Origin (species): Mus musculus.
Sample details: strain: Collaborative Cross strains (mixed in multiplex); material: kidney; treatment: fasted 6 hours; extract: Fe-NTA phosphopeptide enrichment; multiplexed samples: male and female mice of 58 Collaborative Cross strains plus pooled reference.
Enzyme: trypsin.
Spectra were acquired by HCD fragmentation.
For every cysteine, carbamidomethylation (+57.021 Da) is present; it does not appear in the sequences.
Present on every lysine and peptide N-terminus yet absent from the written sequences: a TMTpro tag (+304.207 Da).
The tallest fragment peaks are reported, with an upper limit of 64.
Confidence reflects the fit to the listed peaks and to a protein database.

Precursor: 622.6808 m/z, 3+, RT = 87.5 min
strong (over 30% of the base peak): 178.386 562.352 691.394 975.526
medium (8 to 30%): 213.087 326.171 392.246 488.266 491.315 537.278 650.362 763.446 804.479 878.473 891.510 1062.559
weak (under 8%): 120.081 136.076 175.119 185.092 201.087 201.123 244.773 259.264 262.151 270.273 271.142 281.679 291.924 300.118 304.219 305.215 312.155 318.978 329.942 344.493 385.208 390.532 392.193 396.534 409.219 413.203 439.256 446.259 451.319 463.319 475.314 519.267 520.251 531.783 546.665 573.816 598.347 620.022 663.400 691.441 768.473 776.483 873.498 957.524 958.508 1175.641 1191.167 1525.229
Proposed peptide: SVAEISPDLIQFSR - 0.99
Modifications: only the fixed ones
Molecular formula: C77[13C]7H137N19[15N]2O26
Mass error: -0.7 ppm
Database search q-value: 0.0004
Taxon: Mus musculus
Fragment assignments: 175.119 (y1+), 262.151 (y2+), 409.219 (y3+), 537.278 (y4+), 650.362 (y5+), 763.446 (y6+), 878.473 (y7+), 975.526 (y8+), 488.266 (y8++), 1062.559 (y9+), 531.783 (y9++), 1175.641 (y10+), 392.246 (b1+), 491.315 (b2+), 562.352 (b3+), 691.394 (b4+), 804.479 (b5+), 891.510 (b6+), 392.193 (y3-NH3+), 519.267 (y4-H2O+), 520.251 (y4-NH3+), 957.524 (y8-H2O+), 958.508 (y8-NH3+), 873.498 (b6-H2O+), 463.319 (a2+), 663.400 (a4+), 776.483 (a5+), 185.092 (SP internal), 201.087 (AE internal), 201.123 (IS internal), 213.087 (PD internal), 300.118 (SPD internal), 326.171 (PDL internal), 413.203 (ISPD internal), 439.256 (PDLI internal), 120.081 (immonium F), 305.215 (cleaved tag)